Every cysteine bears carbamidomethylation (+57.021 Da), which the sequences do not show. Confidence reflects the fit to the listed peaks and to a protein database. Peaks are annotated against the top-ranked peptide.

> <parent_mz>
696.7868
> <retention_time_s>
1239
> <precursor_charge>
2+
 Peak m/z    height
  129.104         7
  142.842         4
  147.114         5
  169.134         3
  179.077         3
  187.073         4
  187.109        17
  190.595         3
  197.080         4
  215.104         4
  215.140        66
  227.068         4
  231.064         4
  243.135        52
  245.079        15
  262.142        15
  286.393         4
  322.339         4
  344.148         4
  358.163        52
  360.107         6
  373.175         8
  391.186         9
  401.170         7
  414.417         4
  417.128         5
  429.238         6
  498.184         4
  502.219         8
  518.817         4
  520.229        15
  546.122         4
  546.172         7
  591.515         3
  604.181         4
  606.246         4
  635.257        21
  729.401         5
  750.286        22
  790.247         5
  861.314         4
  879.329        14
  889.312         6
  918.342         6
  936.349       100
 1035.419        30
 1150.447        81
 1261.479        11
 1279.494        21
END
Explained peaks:
147.11: y1 +K
262.14: y2 +D
391.19: y3 +E
520.23: y4 +E
635.26: y5 +D
750.29: y6 +D
879.33: y7 +E
936.35: y8 +G
1035.42: y9 +V
1150.45: y10 +D
1279.49: y11 +E
243.14: b2 +IE
358.16: b3 +D
129.10: y1-H2O
373.18: y3-H2O
502.22: y4-H2O
861.31: y7-H2O
918.34: y8-H2O
1261.48: y11-H2O
215.14: a2
187.07: internal GE
187.11: internal DV-CO
215.10: internal DV
227.07: internal ED-H2O
231.06: internal DD
245.08: internal ED
344.15: internal EDV
360.11: internal EDD
401.17: internal EDVG
417.13: internal GEDD
What it could be:
1. IEDVGEDDEEDK: 99%
PTMs: none | Molecular formula: C55H85N13O29 | Precursor mass error: +1.0 ppm | Protein match: Heat shock protein 83 (LOC113496266, A0A7E5VSK5) | Residues: 252-263 | Protein's organism: Trichoplusia ni

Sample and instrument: Organism(s): Trichoplusia ni. The sample: strain: High Five cells; material: purified recombinant human UBR4/KCMF1/CALM1 complex with copurified insect proteins; extract: HisTrap affinity and size-exclusion purification. Protease: trypsin. Fragmentation by HCD; spectra measured on Orbitrap Exploris 480.